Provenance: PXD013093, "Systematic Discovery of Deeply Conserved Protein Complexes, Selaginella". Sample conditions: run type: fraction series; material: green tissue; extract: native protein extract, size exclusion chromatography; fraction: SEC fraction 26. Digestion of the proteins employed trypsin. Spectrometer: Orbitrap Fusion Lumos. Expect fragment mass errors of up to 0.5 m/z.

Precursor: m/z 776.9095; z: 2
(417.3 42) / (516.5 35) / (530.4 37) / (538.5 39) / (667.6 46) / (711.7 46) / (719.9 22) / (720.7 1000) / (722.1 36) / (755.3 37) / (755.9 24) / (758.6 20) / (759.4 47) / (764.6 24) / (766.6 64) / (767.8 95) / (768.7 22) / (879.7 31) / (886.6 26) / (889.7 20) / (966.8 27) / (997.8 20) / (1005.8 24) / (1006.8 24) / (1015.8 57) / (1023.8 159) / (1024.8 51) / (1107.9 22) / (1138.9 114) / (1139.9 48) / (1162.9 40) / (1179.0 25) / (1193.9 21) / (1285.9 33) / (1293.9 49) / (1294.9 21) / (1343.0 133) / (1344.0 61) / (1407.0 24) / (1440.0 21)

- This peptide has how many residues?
  14 residues.

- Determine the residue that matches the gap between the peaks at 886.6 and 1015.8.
  The gap is 129.2, which matches glutamate (E), residue mass 129.0.

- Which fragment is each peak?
  y4 538.5
y5 +E 667.6
y6 +V 766.6
y7 +L 879.7
y8 +S 966.8
y9 +G 1023.8
y10 +D 1138.9
y11 +F 1285.9
y12 +G 1343.0
y13 +P 1440.0
y13(2+) 720.7
b5 530.4
b9 886.6
b10 +E 1015.8
b11 +F 1162.9
b12 +M 1293.9
b13 +L 1407.0
y9-H2O 1005.8
b10-H2O 997.8
precursor-H2O(2+) 767.8
y9 M+1 1024.8
y10 M+1 1139.9
b12 M+1 1294.9
y12 M+1 1344.0

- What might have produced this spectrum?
  IPGFDGSLVEFMLK (very high)